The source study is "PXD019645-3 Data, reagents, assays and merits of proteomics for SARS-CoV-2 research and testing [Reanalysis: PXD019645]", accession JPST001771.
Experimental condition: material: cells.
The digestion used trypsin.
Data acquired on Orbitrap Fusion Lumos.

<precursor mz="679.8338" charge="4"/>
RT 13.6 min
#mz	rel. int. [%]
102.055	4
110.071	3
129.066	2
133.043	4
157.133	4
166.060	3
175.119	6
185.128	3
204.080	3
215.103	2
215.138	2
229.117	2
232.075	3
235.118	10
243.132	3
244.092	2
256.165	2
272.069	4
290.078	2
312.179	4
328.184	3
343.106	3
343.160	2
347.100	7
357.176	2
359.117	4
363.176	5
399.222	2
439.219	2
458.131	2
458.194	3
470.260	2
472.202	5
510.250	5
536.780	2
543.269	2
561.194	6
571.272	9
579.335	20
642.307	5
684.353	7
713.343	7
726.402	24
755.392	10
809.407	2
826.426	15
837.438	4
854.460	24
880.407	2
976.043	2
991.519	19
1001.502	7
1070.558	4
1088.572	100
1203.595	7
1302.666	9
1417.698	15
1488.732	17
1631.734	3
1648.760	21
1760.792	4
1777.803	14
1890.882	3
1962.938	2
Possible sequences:
  LDQDVLAALEC[Carbamidomethyl]ADVDPHQFPAVHR (0.99)
Calculated monoisotopic mass: 2715.3075 Da
Precursor mass error: -0.5 ppm
Share of listed intensity explained: 87%
Backbone bonds with an ion: 20 of 23
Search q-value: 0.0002
Residues whose order the peaks leave open: L1-D2, P20-V22
Fragment matches: 1088.572 y9; 854.460 y7; 726.402 y6; 1648.760 y14; 579.335 y5; 991.519 y8; 1488.732 y13; 1417.698 y12; 826.426 b8; 1777.803 y15; 235.118 internal PH; 755.392 b7; 571.272 b5; 1302.666 y11; 347.100 internal C[Carbamidomethyl]AD; 1203.595 y10; 684.353 b6; 175.119 y1; 472.202 b4; 363.176 internal PHQ; 133.043 imm C(cam); 312.179 y2; 359.117 internal DQD; 157.133 internal LA-CO; 272.069 internal EC[Carbamidomethyl]-H2O; 837.438 y7-NH3; 102.055 imm E; 232.075 internal C[Carbamidomethyl]A; 185.128 internal LA; 1890.882 y16; 1631.734 y14-NH3; 328.184 internal DVL; 110.071 imm H; 204.080 internal C[Carbamidomethyl]A-CO; 243.132 internal LE; 357.176 b3; 244.092 internal DQ; 215.103 internal DV; 256.165 internal LAA; 880.407 y15-H2O^2+; 229.117 b2; 290.078 internal EC[Carbamidomethyl]; 399.222 internal DVLA; 809.407 b8-NH3; 215.138 internal LE-CO; 343.160 internal QDV